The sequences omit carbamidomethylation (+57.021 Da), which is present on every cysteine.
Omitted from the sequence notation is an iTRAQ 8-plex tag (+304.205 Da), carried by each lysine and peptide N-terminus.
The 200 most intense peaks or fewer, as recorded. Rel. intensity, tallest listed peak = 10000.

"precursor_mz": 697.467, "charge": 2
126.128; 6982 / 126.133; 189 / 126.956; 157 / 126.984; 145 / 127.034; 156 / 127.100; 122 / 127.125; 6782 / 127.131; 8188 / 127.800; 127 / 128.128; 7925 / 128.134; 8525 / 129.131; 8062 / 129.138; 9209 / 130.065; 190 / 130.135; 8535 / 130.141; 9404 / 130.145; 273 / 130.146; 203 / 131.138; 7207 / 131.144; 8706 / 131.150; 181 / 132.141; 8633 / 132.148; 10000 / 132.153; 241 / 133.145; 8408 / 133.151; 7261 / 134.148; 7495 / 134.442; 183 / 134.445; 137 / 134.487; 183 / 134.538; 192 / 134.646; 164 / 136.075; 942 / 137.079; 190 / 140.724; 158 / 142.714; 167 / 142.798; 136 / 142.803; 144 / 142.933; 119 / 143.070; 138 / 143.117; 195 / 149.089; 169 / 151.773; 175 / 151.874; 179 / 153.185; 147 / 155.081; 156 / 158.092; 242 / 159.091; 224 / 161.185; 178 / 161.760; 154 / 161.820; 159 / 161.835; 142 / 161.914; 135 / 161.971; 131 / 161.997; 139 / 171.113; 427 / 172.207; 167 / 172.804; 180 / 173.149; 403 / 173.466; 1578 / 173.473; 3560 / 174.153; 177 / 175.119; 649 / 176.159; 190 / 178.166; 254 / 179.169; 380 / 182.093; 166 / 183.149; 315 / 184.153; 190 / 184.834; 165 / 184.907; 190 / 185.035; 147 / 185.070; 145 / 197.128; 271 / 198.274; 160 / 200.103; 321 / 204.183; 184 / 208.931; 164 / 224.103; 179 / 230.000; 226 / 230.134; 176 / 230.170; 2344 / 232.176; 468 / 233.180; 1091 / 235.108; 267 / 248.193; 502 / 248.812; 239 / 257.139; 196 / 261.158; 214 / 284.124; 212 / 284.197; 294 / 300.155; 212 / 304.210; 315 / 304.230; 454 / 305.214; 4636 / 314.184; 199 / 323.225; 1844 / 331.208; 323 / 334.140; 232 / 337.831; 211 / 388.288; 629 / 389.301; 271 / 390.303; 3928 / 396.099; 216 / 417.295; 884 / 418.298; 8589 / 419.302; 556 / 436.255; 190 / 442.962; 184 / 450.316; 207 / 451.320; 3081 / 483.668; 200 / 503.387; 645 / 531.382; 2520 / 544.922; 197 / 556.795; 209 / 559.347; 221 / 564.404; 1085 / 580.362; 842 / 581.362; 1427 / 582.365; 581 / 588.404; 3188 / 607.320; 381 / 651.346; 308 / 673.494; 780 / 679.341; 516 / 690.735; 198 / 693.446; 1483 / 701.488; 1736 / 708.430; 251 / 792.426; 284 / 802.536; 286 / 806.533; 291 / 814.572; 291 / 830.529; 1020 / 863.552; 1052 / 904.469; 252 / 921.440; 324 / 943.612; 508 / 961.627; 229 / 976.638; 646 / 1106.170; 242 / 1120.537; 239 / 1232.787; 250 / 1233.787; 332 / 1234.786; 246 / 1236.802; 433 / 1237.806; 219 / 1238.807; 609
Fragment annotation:
451.320 → y1 +K
564.404 → y2 +I
693.446 → y3 +E
806.533 → y4 +L
863.552 → y5 +G
976.638 → y6 +L
418.298 → b1 +I
531.382 → b2 +L
588.404 → b3 +G
701.488 → b4 +L
830.529 → b5 +E
943.612 → b6 +I
390.303 → a1
503.387 → a2
673.494 → a4
802.536 → a5
305.214 → tag ion
419.302 → b1 isotope
Proposed peptide: ILGLEIK
Certainty: likely, 65%
Alternative assignments: LIGILEK [unlikely, 25%]
Observed mass: 1392.919 Da

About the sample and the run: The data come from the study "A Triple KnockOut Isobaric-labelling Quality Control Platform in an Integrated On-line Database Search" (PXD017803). Material from Saccharomyces cerevisiae was analysed. The peptides result from digestion with trypsin. Note that fragmentation was by HCD.